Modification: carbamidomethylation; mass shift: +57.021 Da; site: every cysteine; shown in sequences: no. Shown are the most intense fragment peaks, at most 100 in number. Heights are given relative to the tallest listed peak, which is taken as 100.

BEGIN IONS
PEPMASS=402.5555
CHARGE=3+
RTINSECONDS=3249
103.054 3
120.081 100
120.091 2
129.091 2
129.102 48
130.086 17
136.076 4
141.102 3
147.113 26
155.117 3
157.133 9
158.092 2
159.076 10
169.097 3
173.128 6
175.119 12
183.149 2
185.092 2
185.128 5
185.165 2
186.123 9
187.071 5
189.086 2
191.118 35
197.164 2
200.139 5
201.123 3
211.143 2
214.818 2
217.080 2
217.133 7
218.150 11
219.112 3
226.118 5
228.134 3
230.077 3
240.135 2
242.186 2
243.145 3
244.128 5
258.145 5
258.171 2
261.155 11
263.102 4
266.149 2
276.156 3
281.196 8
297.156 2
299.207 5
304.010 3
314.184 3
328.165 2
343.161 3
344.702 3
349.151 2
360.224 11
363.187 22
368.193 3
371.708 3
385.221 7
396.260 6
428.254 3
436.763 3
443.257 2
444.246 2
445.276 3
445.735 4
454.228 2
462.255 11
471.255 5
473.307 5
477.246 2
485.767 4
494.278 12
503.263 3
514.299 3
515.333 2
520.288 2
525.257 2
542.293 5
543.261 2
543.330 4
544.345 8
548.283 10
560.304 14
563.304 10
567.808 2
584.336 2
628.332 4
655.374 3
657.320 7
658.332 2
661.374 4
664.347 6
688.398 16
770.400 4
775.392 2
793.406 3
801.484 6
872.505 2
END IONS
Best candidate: AFN[Deamidated]ALKDNIAK, probability 99%
Modified residues: deamidation on N3
Formula: C54H88N14O17
Calculated mass: 1204.6452 Da
Intensity explained: 56%
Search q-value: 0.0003
From protein: Membrane-bound hydrogenase 1 large subunit (hyaB, A0AAI8QGT9)
Taxon: Helicobacter cinaedi
Precursor neutral mass: 1204.645 Da
Order taken from the database: N8-I9
Interpreted peaks:
- 147.11: y1
- 218.15: y2
- 445.28: y4
- 560.30: y5
- 688.40: y6
- 344.70: y6^2
- 801.48: y7
- 436.76: y8^2
- 494.28: y9^2
- 567.81: y10^2
- 219.11: b2
- 129.10: y1-H2O
- 130.09: y1-NH3
- 200.14: y2-H2O
- 201.12: y2-NH3
- 428.25: y4-NH3
- 542.29: y5-H2O
- 485.77: y9-NH3^2
- 191.12: a2
- 157.13: internal-AL-CO
- 159.08: internal-N[Deamidated]A-CO
- 185.13: internal-AL
- 187.07: internal-N[Deamidated]A
- 228.13: internal-NI
- 230.08: internal-DN
- 242.19: internal-LK
- 244.13: internal-KD
- 263.10: internal-FN[Deamidated]
- 343.16: internal-DNI
- 471.26: internal-LKDN
- 120.08: immonium F

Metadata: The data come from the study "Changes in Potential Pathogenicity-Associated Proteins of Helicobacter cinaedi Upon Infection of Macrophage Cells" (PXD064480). The biological material was derived from Helicobacter cinaedi CCUG 18818 = ATCC BAA-847. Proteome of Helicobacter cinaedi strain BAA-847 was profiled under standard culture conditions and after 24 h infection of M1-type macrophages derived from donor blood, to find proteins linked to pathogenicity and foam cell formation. Peptides were produced with trypsin as the protease. Instrument for these spectra: Q Exactive HF.